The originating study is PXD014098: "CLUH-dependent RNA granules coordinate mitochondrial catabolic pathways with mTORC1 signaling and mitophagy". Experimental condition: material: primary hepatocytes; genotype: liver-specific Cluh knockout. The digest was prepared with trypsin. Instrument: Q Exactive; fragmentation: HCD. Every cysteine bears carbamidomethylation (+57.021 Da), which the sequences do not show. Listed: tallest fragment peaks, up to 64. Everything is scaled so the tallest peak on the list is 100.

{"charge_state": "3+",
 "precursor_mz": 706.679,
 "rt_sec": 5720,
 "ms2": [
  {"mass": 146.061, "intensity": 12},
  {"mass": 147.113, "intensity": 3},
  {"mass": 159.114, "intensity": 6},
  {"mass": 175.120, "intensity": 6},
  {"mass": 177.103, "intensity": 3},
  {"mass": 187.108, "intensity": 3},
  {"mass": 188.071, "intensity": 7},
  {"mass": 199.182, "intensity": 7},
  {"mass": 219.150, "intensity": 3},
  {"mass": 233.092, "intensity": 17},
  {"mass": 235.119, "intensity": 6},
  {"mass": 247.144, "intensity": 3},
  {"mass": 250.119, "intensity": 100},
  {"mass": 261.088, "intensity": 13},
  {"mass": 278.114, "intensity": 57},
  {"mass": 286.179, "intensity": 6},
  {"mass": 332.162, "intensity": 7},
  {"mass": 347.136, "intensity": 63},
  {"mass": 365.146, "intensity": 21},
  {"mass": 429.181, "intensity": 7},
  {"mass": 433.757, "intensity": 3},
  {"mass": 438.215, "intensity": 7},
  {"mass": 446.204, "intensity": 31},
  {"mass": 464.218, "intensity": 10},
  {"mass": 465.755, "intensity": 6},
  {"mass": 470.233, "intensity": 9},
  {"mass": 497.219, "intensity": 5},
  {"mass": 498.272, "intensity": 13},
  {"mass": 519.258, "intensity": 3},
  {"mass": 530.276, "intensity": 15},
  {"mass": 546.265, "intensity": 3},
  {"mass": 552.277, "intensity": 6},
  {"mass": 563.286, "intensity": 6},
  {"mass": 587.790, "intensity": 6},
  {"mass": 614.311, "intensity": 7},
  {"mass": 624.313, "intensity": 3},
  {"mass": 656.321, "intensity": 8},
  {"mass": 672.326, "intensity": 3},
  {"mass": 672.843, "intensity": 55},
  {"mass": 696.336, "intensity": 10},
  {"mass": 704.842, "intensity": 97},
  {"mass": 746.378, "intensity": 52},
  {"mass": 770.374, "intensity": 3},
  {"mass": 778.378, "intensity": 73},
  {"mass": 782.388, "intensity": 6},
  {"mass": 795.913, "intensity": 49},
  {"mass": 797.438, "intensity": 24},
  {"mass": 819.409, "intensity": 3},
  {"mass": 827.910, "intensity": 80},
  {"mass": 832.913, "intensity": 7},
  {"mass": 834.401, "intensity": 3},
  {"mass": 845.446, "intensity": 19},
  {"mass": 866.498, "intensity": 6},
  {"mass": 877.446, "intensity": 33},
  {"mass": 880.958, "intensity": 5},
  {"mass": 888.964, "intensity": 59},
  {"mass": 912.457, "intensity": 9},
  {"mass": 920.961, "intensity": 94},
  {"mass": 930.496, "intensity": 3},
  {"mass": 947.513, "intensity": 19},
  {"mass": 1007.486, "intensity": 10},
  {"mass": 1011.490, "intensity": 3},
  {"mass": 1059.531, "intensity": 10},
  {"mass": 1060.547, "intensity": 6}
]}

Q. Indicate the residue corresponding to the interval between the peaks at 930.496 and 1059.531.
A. The peaks are 129.035 apart, matching glutamate (E) with residue mass 129.043.

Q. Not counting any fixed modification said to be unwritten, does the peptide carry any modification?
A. Modified: yes (oxidation on M17).

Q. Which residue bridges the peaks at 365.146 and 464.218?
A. gap=99.072; residue=valine (V); residue mass=99.068

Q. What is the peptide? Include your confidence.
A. NYSVVFPHDEPLAGRNM[Oxidation]R - 0.99

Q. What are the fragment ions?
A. internal SV-CO 159.114, y1 175.120, internal SV 187.108, internal VF-CO 219.150, internal PH 235.119, internal VF 247.144, a2 250.119, b2-NH3 261.088, b2 278.114, internal SVV 286.179, b3-H2O 347.136, b3 365.146, b4-H2O 446.204, b4 464.218, y8++ 465.755, internal FPHD 497.219, y9-CH4SO++ 498.272, y9++ 530.276, b5-NH3 546.265, b5 563.286, y10++ 587.790, y16+++ 614.311, y11-CH4SO++ 624.313, y11++ 656.321, y12-CH4SO++ 672.843, y12-NH3++ 696.336, y12++ 704.842, y13-CH4SO++ 746.378, y13++ 778.378, y14-CH4SO++ 795.913, y14-NH3++ 819.409, y14++ 827.910, b15-H2O++ 832.913, y15-CH4SO++ 845.446, y8-CH4SO 866.498, y15++ 877.446, y16-CH4SO++ 888.964, y16-NH3++ 912.457, y16++ 920.961, y8 930.496, y9 1059.531